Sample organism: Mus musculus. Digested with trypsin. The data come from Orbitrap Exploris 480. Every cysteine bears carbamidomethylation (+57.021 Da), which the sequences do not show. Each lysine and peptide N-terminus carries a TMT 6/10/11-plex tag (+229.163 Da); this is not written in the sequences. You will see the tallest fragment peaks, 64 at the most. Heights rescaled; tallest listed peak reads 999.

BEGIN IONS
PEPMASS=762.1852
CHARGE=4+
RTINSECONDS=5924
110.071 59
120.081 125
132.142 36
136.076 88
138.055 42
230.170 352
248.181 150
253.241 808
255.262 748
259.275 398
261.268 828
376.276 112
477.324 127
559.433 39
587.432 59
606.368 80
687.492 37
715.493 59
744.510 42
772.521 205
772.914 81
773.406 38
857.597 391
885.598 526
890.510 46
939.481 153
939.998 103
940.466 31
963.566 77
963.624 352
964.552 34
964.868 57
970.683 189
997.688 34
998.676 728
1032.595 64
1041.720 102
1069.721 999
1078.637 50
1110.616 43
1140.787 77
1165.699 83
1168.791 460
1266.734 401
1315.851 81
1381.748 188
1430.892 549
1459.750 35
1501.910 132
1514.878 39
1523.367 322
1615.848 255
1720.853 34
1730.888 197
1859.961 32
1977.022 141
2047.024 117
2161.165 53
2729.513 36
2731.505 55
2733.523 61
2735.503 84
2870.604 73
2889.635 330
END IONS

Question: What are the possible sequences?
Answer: KQGLLAVFDAYDTSDKETK, 99%

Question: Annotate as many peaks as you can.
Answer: 376.276 is y1 +K, 477.324 is y2 +T, 606.368 is y3 +E, 963.624 is y4 +K, 1078.637 is y5 +D, 1165.699 is y6 +S, 1266.734 is y7 +T, 1381.748 is y8 +D, 772.914 is y9²⁺ +Y, 1615.848 is y10 +A, 1730.888 is y11 +D, 939.481 is y12²⁺ +F, 1977.022 is y13 +V, 2161.165 is y15 +LA, 587.432 is b1 +K, 715.493 is b2 +Q, 772.521 is b3 +G, 885.598 is b4 +L, 998.676 is b5 +L, 1069.721 is b6 +A, 1168.791 is b7 +V, 1315.851 is b8 +F, 1430.892 is b9 +D, 1501.910 is b10 +A, 890.510 is b12²⁺ +YD, 1859.961 is y12-H2O, 559.433 is a1, 687.492 is a2, 744.510 is a3, 857.597 is a4, 970.683 is a5, 1041.720 is a6, 1140.787 is a7, 1523.367 is prec²⁺, 120.081 is imm(F), 136.076 is imm(Y), 230.170 is whole tag

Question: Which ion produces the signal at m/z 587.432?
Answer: m/z 587.432 = b1; the first residue (K), charge 1+.